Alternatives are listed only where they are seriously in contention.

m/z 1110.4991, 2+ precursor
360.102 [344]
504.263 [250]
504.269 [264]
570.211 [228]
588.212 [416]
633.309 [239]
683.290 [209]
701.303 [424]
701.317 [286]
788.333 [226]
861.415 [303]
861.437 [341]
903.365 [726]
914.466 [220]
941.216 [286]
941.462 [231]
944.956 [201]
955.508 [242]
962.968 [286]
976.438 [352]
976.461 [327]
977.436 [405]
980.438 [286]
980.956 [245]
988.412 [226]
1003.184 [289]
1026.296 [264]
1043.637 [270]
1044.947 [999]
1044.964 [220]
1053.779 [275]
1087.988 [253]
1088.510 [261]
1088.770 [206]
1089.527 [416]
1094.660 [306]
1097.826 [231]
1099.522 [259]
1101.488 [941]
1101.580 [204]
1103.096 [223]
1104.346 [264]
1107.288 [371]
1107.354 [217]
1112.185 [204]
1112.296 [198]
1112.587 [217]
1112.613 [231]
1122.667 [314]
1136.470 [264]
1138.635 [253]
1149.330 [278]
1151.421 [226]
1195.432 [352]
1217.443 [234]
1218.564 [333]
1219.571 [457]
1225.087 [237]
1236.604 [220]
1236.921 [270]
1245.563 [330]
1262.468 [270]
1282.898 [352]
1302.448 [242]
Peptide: EDDIDLSDVELDDLEKDEL - confident, 99%
PTMs: none
Molecular formula: C92H146N20O43
Theoretical neutral mass: 2218.9853 Da
Mass error: -0.7 ppm
Cleavages seen: 13 of 18
From protein: Protein disulfide-isomerase A6 (Pdia6, Q922R8)
Residues: 422-440
Measured neutral mass: 2218.984 Da
Residues the ladder does not order: E1-D3, I4-D5, D13-L14, K16-D17
Fragment ions: 1044.947 = b18(2+); 1101.488 = p-18(2+); 903.365 = b8; 1219.571 = y10 M+1; 701.303 = b6; 588.212 = b5; 1089.527 = y9; 977.436 = y8 M+1; 976.438 = y8; 360.102 = b3; 1218.564 = y10; 861.415 = y7; 980.438 = b17(2+); 504.269 = y4; 633.309 = y5; 570.211 = b5-18; 788.333 = b7; 683.290 = b6-18

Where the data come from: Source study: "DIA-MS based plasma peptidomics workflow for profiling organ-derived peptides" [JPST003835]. Organism(s): Mus musculus. Recorded for this sample: material: pancreas; extract: endogenous peptide extract. No digest: the peptides were measured without adding a protease. Instrument = timsTOF HT.